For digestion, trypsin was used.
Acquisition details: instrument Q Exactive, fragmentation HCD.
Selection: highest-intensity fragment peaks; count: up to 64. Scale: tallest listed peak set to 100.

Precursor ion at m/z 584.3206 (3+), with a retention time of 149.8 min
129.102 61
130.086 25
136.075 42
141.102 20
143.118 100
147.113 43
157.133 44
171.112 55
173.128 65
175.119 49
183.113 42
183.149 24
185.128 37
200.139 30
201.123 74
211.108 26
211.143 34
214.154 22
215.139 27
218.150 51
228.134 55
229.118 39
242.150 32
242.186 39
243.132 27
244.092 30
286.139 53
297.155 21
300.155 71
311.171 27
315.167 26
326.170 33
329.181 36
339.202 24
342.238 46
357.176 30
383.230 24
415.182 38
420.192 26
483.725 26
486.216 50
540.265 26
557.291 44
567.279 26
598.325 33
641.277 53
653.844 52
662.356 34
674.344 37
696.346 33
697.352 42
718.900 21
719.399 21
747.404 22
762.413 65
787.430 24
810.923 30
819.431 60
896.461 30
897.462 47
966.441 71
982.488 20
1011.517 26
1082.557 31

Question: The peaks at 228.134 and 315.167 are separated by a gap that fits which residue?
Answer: It works out to 87.033, which fits serine (S) (residue mass 87.032).

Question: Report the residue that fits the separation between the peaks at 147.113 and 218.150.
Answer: Observed 71.037, residue mass 71.037, matched to alanine (A).

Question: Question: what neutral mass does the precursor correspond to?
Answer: Multiplying (m/z − 1.00728) by 3 gives a neutral mass of 1749.940 Da.

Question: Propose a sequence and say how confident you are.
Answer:
1. INSLQLASHLANVGDAK	0.99

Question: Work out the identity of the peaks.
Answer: y2-NH3 201.12, y15++ 762.41, y1-H2O 129.10, y16++ 819.43, b2 228.13, y13-NH3++ 653.84, y2 218.15, y1 147.11, y7 674.34, int. SLQ 329.18, y13++ 662.36, y12++ 598.33, y11 1082.56, int. GDA 244.09, a2 200.14, y16-NH3++ 810.92, int. SLQ-H2O 311.17, b2-NH3 211.11, y10 1011.52, b3 315.17, y1-NH3 130.09, y8 787.43, y14++ isotope 719.40, y14++ 718.90, b3-H2O 297.16

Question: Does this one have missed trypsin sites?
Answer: No.

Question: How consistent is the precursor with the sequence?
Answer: +1.5 ppm, based on a calculated m/z of 584.3197.